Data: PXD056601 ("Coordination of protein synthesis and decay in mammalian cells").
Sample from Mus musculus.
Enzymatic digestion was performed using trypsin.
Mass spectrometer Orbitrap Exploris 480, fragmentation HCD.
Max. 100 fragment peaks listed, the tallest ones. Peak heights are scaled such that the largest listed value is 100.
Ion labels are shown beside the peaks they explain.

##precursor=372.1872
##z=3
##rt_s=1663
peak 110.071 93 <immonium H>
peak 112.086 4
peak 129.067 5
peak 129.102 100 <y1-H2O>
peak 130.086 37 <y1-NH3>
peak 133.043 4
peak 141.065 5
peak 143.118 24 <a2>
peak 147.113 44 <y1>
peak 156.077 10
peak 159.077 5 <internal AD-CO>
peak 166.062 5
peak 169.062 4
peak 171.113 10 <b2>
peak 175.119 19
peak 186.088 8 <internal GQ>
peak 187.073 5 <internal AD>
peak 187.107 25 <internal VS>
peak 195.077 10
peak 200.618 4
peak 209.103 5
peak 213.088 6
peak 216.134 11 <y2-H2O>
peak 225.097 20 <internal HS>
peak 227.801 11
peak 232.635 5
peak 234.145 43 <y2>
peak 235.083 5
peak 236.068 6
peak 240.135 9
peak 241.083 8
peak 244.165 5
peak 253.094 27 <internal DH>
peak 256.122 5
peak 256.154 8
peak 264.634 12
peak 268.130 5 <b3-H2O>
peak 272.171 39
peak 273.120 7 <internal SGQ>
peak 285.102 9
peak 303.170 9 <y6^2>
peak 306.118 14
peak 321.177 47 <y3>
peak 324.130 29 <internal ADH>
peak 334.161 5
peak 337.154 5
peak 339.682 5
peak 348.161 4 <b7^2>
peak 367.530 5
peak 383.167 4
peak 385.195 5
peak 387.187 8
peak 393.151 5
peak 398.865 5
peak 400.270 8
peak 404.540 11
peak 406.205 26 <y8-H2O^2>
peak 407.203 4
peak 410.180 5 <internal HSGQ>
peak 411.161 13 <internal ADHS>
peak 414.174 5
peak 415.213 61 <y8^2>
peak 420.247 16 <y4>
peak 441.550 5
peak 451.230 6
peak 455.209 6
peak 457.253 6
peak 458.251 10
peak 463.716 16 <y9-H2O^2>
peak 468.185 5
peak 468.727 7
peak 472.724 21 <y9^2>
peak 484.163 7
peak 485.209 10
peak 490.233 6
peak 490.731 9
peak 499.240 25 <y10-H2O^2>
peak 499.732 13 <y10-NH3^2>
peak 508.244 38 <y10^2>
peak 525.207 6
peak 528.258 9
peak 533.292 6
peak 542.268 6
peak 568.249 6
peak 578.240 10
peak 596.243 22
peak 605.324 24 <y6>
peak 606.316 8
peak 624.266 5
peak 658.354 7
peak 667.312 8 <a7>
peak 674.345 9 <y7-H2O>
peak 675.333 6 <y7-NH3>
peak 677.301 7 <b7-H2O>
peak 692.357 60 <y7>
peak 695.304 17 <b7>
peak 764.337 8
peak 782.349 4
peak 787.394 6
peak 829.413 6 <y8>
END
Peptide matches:
#1 VADHSGQVSSK (prob. 99%)
Modified residues: none; Molecular formula: C45H75N15O18; Calculated mass: 1113.5415 Da; Error: -1.5 ppm; Bond coverage: 9 of 10; Protein match: COMM domain-containing protein 6 (Commd6, Q3V4B5)